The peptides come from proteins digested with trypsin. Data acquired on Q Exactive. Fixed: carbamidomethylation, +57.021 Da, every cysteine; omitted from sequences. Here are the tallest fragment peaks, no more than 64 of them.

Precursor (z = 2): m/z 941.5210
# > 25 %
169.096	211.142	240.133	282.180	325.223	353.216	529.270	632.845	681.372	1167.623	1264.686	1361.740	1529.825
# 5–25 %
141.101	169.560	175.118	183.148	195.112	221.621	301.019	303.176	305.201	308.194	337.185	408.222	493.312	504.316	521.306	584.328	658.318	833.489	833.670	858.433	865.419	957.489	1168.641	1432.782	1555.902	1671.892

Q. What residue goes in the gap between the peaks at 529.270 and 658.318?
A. The spacing of 129.048 matches glutamate (E), whose residue mass is 129.043.

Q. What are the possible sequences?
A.
1) IPAAPAPPPLVTVEPEQR (very high)

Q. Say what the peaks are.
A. {"141.101": "int. PA-CO", "169.096": "int. PA", "175.118": "y1", "183.148": "a2", "195.112": "int. PP", "211.142": "b2", "240.133": "int. PAA", "282.180": "b3", "303.176": "y2", "308.194": "int. PPL", "325.223": "a4", "337.185": "int. PAAP", "353.216": "b4", "408.222": "int. PAAPA", "493.312": "a6", "504.316": "int. PPPLV", "521.306": "b6", "529.270": "y4", "584.328": "y10²⁺", "632.845": "y11²⁺", "658.318": "y5", "681.372": "y12²⁺", "858.433": "y7", "957.489": "y8", "1167.623": "y10", "1264.686": "y11", "1361.740": "y12", "1432.782": "y13", "1529.825": "y14", "1671.892": "y16"}

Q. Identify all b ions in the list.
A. b2, b3, b4 and b6.

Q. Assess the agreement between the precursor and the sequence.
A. Against the calculated m/z of 941.5253, the error is -4.5 ppm.